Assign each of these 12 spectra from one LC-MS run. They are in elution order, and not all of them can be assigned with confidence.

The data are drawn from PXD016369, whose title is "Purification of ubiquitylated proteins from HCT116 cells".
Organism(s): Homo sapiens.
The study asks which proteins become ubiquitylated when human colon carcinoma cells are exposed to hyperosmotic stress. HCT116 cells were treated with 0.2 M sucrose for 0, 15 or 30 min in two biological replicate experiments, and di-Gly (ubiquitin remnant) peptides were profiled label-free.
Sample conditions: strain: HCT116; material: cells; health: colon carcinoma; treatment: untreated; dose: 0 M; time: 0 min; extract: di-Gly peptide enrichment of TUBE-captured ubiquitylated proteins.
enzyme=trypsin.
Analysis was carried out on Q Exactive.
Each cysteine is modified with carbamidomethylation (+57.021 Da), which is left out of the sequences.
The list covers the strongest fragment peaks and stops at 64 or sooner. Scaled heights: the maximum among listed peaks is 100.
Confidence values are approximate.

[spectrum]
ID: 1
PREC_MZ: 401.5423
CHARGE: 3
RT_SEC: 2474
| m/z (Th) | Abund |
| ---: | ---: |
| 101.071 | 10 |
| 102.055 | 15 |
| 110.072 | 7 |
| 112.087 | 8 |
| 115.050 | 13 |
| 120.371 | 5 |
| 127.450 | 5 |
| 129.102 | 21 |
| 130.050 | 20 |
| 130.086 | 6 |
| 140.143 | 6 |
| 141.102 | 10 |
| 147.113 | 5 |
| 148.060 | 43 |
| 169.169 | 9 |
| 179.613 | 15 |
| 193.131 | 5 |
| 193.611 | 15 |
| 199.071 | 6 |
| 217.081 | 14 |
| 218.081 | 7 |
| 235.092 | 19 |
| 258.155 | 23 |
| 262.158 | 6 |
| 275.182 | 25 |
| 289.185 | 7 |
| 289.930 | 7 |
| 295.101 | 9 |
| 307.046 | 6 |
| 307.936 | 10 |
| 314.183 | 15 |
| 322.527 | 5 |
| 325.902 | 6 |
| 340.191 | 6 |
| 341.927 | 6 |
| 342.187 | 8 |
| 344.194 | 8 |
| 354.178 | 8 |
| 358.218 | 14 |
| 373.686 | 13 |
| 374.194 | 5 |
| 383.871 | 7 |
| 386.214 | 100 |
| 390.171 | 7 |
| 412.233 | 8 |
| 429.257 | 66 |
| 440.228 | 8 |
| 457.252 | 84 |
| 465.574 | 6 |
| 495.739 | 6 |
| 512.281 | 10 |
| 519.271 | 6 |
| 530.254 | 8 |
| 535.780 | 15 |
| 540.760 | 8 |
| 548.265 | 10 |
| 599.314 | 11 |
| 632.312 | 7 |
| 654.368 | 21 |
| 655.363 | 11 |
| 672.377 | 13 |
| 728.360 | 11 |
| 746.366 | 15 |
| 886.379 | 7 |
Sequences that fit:
#1 RTQAPTK[+114.0429]ASE (firm)
Cleavages seen: 6 of 9
Protein: Large ribosomal subunit protein eL29 (RPL29, P47914)
Species: Homo sapiens
Measured neutral mass: 1201.605 Da
Identified fragments: 148.060 = y1 +E, 235.092 = y2 +S, 548.265 = y4 +K[+114.0429]A, 746.366 = y6 +PT, 373.686 = y6 2+, 258.155 = b2 +RT, 386.214 = b3 +Q, 193.611 = b3 2+, 457.252 = b4 +A, 130.050 = y1-H2O, 217.081 = y2-H2O, 530.254 = y4-H2O, 728.360 = y6-H2O, 440.228 = b4-NH3, 519.271 = b9-H2O 2+, 358.218 = a3, 429.257 = a4, 314.183 = internal K[+114.0429]A, 344.194 = internal TK[+114.0429], 512.281 = internal APTK[+114.0429], 599.314 = internal PTK[+114.0429]AS, 101.071 = Q immonium, 102.055 = E immonium, 112.087 = R-NH3 immonium

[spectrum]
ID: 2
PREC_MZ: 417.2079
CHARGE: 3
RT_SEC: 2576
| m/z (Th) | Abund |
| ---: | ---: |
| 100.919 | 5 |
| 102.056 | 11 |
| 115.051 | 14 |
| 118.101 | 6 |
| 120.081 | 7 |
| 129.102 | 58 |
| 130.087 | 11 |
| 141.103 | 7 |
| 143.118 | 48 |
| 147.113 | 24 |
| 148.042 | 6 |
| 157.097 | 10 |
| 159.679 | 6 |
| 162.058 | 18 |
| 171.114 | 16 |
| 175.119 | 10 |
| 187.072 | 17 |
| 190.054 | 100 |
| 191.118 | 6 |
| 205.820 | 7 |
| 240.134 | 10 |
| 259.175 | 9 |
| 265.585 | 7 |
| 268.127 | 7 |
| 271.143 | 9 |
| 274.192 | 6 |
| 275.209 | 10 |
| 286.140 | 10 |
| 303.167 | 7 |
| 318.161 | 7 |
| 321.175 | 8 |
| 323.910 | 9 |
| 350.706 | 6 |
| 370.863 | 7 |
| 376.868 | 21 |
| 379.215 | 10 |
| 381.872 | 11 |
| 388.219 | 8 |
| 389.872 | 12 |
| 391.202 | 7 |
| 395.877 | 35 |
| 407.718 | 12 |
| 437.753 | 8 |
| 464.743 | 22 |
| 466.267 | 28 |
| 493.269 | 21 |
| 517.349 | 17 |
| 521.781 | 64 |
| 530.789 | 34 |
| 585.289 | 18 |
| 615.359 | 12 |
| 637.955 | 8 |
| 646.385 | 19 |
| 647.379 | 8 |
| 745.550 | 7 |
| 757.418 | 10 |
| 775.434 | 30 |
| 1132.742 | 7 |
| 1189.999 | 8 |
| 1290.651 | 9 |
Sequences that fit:
#1 [+42.0106]-M[+15.9949]EGVEEK[+114.0429]KK (good)
Cleavages seen: 8 of 8
Protein: Large ribosomal subunit protein uL30 (RPL7, P18124)
Species: Homo sapiens
Measured neutral mass: 1248.602 Da
Identified fragments: 147.113 = y1 +K, 275.209 = y2 +K, 517.349 = y3 +K[+114.0429], 259.175 = y3 2+, 646.385 = y4 +E, 775.434 = y5 +E, 388.219 = y5 2+, 437.753 = y6 2+ +V, 466.267 = y7 2+ +G, 530.789 = y8 2+ +E, 190.054 = b1 +[+42.0106]-M[+15.9949], 129.102 = y1-H2O, 130.087 = y1-NH3, 757.418 = y5-H2O, 379.215 = y5-H2O 2+, 521.781 = y8-H2O 2+, 162.058 = a1, 395.877 = parent-CH4SO 3+, 157.097 = internal GV, 187.072 = internal EG, 286.140 = internal EGV, 102.056 = E immonium

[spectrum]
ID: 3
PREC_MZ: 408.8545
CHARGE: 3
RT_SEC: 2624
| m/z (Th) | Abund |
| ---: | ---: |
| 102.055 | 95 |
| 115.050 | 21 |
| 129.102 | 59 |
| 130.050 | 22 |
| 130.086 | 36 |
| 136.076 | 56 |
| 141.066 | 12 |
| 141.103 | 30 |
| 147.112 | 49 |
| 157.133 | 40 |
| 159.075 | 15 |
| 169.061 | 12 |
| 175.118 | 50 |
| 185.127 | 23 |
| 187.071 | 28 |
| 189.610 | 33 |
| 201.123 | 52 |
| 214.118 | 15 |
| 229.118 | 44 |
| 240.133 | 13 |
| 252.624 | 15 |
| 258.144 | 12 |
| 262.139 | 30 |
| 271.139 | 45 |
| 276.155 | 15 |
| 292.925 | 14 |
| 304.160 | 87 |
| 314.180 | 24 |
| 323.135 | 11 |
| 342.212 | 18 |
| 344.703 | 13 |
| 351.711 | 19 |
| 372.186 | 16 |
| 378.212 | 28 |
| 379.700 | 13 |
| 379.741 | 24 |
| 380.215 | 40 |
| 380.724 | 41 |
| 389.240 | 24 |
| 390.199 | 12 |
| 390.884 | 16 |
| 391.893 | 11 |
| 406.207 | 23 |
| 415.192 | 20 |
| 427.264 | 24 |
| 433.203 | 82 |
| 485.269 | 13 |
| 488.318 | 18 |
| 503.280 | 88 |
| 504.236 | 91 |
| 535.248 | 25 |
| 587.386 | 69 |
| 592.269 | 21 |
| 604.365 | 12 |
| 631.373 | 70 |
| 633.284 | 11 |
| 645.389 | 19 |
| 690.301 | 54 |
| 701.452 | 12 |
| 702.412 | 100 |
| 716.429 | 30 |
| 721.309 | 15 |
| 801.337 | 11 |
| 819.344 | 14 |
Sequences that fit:
#1 K[+114.0429]YEGEAEER (firm)
Cleavages seen: 7 of 8
Protein: Amphiregulin (AREG, P15514)
Species: Homo sapiens
Measured neutral mass: 1223.542 Da
Identified fragments: 175.118 = y1 +R, 304.160 = y2 +E, 433.203 = y3 +E, 504.236 = y4 +A, 252.624 = y4 2+, 633.284 = y5 +E, 690.301 = y6 +G, 819.344 = y7 +E, 406.207 = b2 +K[+114.0429]Y, 535.248 = b3 +E, 592.269 = b4 +G, 721.309 = b5 +E, 415.192 = y3-H2O, 801.337 = y7-H2O, 378.212 = a2, 102.055 = E immonium, 136.076 = Y immonium

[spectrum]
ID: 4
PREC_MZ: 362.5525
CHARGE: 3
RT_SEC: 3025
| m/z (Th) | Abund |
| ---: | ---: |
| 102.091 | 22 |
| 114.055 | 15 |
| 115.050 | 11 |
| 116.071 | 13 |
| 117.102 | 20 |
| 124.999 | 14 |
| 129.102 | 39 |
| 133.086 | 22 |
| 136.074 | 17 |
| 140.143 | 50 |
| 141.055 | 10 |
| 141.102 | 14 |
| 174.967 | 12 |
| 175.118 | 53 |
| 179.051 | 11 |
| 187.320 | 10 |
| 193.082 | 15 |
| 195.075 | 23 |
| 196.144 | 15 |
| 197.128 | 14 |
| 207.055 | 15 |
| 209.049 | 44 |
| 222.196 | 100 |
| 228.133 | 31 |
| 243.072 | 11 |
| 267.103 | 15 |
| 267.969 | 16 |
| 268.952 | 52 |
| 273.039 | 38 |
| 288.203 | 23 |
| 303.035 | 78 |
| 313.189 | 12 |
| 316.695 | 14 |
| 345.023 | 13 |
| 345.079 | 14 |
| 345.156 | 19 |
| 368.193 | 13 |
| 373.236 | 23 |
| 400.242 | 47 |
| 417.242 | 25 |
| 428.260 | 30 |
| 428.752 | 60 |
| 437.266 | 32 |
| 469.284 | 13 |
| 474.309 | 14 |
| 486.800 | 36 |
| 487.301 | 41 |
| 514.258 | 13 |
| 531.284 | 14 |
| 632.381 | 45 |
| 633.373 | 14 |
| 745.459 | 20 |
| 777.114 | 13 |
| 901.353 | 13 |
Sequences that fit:
#1 [+42.0106]-AVQISK[+114.0429]KR (tentative)
#2 [+42.0106]-AVQISKK[+114.0429]R (tentative)
Too few site-determining ions to place the modification firmly.
Protein: Small ribosomal subunit protein uS3 (RPS3, P23396)
Species: Homo sapiens
Measured neutral mass: 1084.636 Da
Identified fragments, assuming the first: 175.118 = y1 +R, 632.381 = y4 +SK[+114.0429]K, 316.695 = y4 2+, 745.459 = y5 +I, 373.236 = y5 2+, 437.266 = y6 2+ +Q, 486.800 = y7 2+ +V, 114.055 = b1 +[+42.0106]-A, 428.260 = y6-H2O 2+, 428.752 = y6-NH3 2+, 313.189 = a3, 487.301 = y7 2+ iso1

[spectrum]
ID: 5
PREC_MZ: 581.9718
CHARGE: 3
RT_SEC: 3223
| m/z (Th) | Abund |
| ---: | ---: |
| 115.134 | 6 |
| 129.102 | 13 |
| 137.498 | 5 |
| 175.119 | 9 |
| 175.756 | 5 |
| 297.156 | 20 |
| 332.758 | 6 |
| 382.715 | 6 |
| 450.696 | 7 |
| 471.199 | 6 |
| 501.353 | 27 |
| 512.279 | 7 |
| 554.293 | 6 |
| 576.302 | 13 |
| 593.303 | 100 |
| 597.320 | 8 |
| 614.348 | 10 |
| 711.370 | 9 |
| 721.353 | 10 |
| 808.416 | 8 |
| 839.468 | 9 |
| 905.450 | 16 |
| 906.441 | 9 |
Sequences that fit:
#1 KPLEEK[+114.0429]PSQPYSAR (good)
Cleavages seen: 6 of 13
Protein: Protocadherin Fat 1 (FAT1, Q14517)
Species: Homo sapiens
Measured neutral mass: 1742.894 Da
Identified fragments: 175.119 = y1 +R, 593.303 = y5, 297.156 = y5 2+, 721.353 = y6 +Q, 905.450 = y8 +PS, 808.416 = y13 2+, 597.320 = b5, 839.468 = b6 +K[+114.0429], 512.279 = b8 2+ +PS, 576.302 = b9 2+ +Q, 711.370 = internal PLEEK[+114.0429]

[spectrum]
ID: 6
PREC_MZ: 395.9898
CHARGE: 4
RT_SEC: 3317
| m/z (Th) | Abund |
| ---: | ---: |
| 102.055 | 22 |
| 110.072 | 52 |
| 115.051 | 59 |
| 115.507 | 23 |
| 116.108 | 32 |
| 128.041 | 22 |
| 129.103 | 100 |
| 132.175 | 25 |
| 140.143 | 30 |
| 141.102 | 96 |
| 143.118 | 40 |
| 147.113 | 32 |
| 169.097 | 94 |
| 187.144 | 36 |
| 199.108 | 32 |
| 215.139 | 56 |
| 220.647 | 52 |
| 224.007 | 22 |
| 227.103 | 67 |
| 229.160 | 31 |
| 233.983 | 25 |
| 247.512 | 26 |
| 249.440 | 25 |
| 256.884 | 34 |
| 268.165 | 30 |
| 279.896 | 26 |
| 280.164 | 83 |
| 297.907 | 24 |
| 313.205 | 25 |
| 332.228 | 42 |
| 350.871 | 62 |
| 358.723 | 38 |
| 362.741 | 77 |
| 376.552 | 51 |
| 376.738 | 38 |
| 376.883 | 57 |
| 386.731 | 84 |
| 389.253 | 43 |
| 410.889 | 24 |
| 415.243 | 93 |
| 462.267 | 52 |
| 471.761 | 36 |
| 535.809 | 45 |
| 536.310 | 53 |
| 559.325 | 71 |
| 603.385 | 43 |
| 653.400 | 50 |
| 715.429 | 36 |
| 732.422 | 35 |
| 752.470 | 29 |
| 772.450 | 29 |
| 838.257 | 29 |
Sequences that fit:
#1 KKEVPAVPETLK[+114.0429]K (firm)
Cleavages seen: 7 of 12
Protein: Large ribosomal subunit protein uL30 (RPL7, P18124)
Species: Homo sapiens
Measured neutral mass: 1579.930 Da
Identified fragments: 147.113 = y1 +K, 389.253 = y2 +K[+114.0429], 603.385 = y4 +TL, 732.422 = y5 +E, 415.243 = y6 2+ +P, 129.103 = b2 2+ +KK, 653.400 = b6, 752.470 = b7 +V, 376.738 = b7 2+, 102.055 = E immonium

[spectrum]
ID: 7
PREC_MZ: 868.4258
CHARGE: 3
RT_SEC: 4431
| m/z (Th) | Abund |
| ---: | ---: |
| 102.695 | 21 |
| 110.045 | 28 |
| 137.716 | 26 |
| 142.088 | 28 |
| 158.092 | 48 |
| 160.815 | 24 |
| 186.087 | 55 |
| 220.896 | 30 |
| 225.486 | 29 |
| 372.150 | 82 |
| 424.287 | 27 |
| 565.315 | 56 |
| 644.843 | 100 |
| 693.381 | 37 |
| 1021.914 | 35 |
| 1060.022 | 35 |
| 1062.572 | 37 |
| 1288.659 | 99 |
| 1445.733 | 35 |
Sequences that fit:
#1 NAGEIGEMK[+114.0429]DGVPEGAQLQGPVHR (good)
Cleavages seen: 7 of 23
Protein: Isoform 2 of Y-box-binding protein 3 (YBX3, P16989-2)
Species: Homo sapiens
Measured neutral mass: 2602.256 Da
Identified fragments: 565.315 = y5, 693.381 = y6 +Q, 1062.572 = y10, 1288.659 = y12 +PE, 644.843 = y12 2+, 1060.022 = y19 2+, 186.087 = b2 +NA, 372.150 = b4 +GE, 158.092 = a2

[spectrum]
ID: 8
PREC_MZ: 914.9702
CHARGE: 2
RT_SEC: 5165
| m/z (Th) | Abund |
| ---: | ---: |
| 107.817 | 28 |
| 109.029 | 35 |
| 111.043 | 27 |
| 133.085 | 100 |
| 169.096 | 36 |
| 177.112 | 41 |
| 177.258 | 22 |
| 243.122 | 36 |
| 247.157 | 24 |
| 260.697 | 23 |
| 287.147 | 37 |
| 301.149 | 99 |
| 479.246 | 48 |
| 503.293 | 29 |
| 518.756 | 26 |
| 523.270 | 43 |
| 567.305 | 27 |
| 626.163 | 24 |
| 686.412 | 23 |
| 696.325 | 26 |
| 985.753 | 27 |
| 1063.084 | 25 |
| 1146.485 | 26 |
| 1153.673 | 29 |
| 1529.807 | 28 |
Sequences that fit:
#1 K[+114.0429]LFAPQQILQCSPAN (tentative)
Measured neutral mass: 1827.926 Da
Identified fragments: 301.149 = y3 +PAN, 503.293 = b3 +K[+114.0429]LF, 1153.673 = b9

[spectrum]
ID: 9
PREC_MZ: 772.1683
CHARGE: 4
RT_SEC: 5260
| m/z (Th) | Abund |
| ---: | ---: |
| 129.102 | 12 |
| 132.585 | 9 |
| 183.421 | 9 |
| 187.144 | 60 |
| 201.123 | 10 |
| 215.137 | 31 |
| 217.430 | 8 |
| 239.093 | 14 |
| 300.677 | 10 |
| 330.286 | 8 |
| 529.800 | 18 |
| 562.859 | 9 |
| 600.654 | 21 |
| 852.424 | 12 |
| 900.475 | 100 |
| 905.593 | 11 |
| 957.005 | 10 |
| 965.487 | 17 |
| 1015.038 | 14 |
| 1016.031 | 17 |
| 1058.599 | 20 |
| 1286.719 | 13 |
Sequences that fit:
#1 TLTGKTITLEVEPSDTIENVK[+114.0429]AKIQDK (speculative)
#2 TLTGKTITLEVEPSDTIENVKAK[+114.0429]IQDK (speculative)
Too few site-determining ions to place the modification firmly.
Measured neutral mass: 3084.644 Da
Identified fragments, assuming the first: 600.654 = y15 3+, 215.137 = b2 +TL, 1058.599 = b10, 529.800 = b10 2+, 1286.719 = b12 +VE, 900.475 = b17 2+, 129.102 = y1-H2O, 187.144 = a2

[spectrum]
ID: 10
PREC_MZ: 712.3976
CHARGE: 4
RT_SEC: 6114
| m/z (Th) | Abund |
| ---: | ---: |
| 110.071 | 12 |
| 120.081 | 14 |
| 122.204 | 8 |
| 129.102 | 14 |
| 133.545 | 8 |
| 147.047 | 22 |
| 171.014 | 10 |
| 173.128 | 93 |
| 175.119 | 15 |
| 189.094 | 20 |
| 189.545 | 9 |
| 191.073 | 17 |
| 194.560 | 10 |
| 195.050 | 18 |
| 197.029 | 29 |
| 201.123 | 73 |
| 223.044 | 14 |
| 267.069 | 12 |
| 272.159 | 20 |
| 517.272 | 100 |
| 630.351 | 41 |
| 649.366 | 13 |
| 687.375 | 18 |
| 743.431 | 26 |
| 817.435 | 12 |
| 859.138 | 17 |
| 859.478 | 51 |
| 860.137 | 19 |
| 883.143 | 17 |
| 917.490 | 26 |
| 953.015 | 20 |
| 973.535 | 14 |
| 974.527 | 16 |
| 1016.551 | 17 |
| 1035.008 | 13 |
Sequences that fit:
#1 SLAPSIHGHDYVKKAILCLLLGGVER (good)
Cleavages seen: 8 of 25
Protein: DNA replication licensing factor MCM3 (MCM3, P25205)
Species: Homo sapiens
Measured neutral mass: 2845.561 Da
Identified fragments: 175.119 = y1 +R, 517.272 = y5, 630.351 = y6 +L, 743.431 = y7 +L, 1016.551 = y9 +CL, 859.138 = y23 3+, 201.123 = b2 +SL, 272.159 = b3 +A, 859.478 = b16 2+, 173.128 = a2, 110.071 = H immonium

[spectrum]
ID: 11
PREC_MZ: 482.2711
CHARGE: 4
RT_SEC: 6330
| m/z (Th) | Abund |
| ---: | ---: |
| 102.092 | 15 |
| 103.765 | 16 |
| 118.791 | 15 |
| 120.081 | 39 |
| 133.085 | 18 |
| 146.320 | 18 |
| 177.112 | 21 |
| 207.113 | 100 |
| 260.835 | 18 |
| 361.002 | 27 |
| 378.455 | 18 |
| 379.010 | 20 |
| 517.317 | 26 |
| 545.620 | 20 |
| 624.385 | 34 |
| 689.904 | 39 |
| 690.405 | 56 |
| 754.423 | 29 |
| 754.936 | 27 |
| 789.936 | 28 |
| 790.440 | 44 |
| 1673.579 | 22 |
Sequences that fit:
#1 SFIAEMTIYIKQLGRR (good)
Cleavages seen: 5 of 15
Protein: ATP-dependent RNA helicase A (DHX9, Q08211)
Species: Homo sapiens
Measured neutral mass: 1925.055 Da
Identified fragments: 517.317 = y8 2+, 624.385 = y10 2+ +TI, 689.904 = y11 2+ +M, 754.423 = y12 2+ +E, 789.936 = y13 2+ +A, 207.113 = a2, 120.081 = F immonium, 690.405 = y11 2+ iso1, 790.440 = y13 2+ iso1

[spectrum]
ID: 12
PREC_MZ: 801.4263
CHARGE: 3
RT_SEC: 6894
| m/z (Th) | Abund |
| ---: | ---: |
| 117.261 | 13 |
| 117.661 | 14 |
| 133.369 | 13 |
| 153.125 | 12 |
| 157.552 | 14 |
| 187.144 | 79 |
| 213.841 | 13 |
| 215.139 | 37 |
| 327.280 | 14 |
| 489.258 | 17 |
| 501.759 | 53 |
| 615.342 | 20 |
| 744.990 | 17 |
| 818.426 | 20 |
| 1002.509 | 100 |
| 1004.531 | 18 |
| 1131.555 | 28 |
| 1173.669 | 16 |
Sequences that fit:
#1 TLTGK[+114.0429]TITLEVEPSDTIENVK (good)
Cleavages seen: 6 of 20
Measured neutral mass: 2401.257 Da
Identified fragments: 489.258 = y4, 818.426 = y7 +DTI, 1002.509 = y9 +PS, 501.759 = y9 2+, 1131.555 = y10 +E, 215.139 = b2 +TL, 615.342 = b5 +TGK[+114.0429], 187.144 = a2